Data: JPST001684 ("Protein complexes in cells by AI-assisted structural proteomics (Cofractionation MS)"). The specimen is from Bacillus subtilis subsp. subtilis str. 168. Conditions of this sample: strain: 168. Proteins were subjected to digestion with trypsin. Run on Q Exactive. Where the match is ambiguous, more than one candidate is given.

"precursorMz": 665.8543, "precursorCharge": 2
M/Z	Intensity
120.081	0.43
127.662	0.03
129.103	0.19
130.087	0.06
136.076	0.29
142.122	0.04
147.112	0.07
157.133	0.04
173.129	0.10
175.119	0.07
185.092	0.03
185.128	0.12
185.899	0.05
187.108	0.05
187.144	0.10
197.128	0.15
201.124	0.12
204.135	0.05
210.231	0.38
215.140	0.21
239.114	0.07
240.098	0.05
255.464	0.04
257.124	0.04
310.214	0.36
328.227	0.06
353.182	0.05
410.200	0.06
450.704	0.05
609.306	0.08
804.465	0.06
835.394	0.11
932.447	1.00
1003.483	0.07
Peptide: LTLAPPEAEFSR
Assignment confidence: 0.99
Runners-up: none
PTMs: none; Share of listed intensity explained: 60%; Bonds covered: 6 of 11; Taxon: Bacillus subtilis
Ions assigned:
120.081: F immonium
157.133: internal-LA-CO
175.119: y(1)
185.128: internal-LA
187.144: a(2)
197.128: b(2)-H2O
215.140: b(2)
310.214: b(3)-H2O
328.227: b(3)
609.306: y(5)
835.394: y(7)
932.447: y(8)
1003.483: y(9)